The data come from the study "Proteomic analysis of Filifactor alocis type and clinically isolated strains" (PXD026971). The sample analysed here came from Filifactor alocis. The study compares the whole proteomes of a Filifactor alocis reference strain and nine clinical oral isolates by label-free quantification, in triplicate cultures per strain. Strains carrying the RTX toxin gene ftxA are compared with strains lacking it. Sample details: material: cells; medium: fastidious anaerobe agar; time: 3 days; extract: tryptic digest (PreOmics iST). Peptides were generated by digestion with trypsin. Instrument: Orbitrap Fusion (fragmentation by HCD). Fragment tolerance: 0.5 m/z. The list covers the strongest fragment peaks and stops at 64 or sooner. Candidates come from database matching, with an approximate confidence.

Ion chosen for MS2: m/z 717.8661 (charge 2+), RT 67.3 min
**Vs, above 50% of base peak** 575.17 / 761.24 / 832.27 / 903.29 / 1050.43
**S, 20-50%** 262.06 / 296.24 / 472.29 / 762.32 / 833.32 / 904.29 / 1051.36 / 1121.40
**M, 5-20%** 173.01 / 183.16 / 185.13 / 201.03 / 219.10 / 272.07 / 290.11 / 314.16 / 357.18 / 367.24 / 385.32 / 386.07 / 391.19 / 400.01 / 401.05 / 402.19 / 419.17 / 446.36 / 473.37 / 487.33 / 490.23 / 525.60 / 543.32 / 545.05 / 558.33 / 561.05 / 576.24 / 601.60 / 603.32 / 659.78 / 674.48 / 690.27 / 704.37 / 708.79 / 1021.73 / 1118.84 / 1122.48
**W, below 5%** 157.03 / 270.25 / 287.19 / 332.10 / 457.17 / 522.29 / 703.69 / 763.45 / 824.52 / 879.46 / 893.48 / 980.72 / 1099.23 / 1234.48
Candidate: ISLAFAAGEPTDSR (prob. 99%)
Mods: none
Chemical formula: C62H99N17O22
Monoisotopic mass: 1433.7151 Da
Precursor mass error: +1.8 ppm
Matched intensity: 74%
Cleavages seen: 9 of 13
Taxon: Filifactor alocis
Precursor neutral mass: 1433.718 Da
What each peak is: 157.03 y1-H2O, 173.01 a2, 183.16 b2-H2O, 201.03 b2, 262.06 y2, 296.24 b3-H2O, 314.16 b3, 357.18 a4, 367.24 b4-H2O, 385.32 b4, 525.60 y10++, 561.05 y11++, 575.17 y5, 576.24 y5 isotope, 603.32 b6, 704.37 y6, 708.79 prec-H2O++, 761.24 y7, 762.32 y7 isotope, 832.27 y8, 833.32 y8 isotope, 903.29 y9, 904.29 y9 isotope, 1050.43 y10, 1051.36 y10 isotope, 1121.40 y11, 1122.48 y11 isotope, 1234.48 y12